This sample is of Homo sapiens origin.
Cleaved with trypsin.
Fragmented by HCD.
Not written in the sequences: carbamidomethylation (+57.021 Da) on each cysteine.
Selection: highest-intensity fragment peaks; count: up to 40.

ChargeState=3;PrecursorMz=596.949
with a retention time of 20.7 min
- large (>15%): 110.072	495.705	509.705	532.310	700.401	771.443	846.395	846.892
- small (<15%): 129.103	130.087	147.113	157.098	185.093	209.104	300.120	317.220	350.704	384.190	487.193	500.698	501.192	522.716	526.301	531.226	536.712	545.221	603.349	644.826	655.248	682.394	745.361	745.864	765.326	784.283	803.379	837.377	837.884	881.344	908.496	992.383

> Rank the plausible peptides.
PSDNSHNEHAPASQGLK
Estimated confidence: confident

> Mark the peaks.
700.401 -> y7; 509.705 -> b9^2; 771.443 -> y8; 846.892 -> y16^2 iso1; 110.072 -> imm(H); 846.395 -> y16^2; 532.310 -> y5; 317.220 -> y3; 157.098 -> a2; 545.221 -> b10^2; 350.704 -> y7^2; 603.349 -> y6; 147.113 -> y1; 881.344 -> b8; 129.103 -> y1-18; 501.192 -> b5; 908.496 -> y9; 745.864 -> y14^2 iso1; 837.884 -> y16-17^2; 209.104 -> internal HA; 745.361 -> y14^2; 765.326 -> b15^2; 682.394 -> y7-18; 130.087 -> y1-17; 185.093 -> b2; 536.712 -> b10-17^2; 644.826 -> y12^2; 300.120 -> b3; 384.190 -> internal PASQ; 500.698 -> b9-18^2; 837.377 -> y16-18^2

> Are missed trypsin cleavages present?
Missed cleavages: none.

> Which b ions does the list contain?
b2, b3, b5, b8, b9, b10 and b15.

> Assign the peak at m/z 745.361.
The peak at m/z 745.361 is y14^2: the last 14 residues (NSHNEHAPASQGLK), charge 2+.

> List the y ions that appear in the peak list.
y1, y3, y5, y6, y7, y8, y9, y12, y14 and y16.